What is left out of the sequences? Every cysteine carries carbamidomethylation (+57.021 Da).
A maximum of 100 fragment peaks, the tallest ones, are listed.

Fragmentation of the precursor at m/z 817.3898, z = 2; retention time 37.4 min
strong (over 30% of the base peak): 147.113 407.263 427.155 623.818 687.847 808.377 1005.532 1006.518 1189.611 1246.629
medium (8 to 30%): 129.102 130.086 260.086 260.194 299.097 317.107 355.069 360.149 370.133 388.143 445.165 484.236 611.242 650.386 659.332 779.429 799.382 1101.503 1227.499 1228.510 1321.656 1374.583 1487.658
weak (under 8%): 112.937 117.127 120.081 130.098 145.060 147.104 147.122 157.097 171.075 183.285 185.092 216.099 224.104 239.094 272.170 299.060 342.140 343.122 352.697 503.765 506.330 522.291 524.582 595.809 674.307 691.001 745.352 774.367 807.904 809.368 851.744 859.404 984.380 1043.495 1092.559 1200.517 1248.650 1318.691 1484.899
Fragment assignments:
120.081: immonium F
129.102: y1-H2O
130.086: y1-NH3
145.060: b2
147.113: y1
157.097: PS-CO internal
185.092: PS internal
260.086: b3
260.194: y2
299.097: b4-H2O
317.107: b4
360.149: a5
370.133: b5-H2O
388.143: b5
407.263: y3
427.155: b6-H2O
445.165: b6
484.236: PEEK internal
522.291: y4
611.242: b8-H2O
623.818: y11^2
650.386: y5
659.332: y12^2
687.847: y13^2
745.352: y14^2
779.429: y6
808.377: precursor-H2O^2
984.380: b11
1005.532: y8
1092.559: y9
1189.611: y10
1227.499: b13
1246.629: y11
1374.583: b14
1487.658: b15
Interpretation: SGDGAGPSPEEKDFLK, 99%
Monoisotopic mass: 1632.7631 Da
Error: +1.2 ppm
Backbone bonds with an ion: 13 of 15
Species: Homo sapiens
Neutral mass: 1632.765 Da
Order not shown by the fragments: S1-G2, P9-E10

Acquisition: Organism(s): Homo sapiens. MS2 fragmentation method: HCD.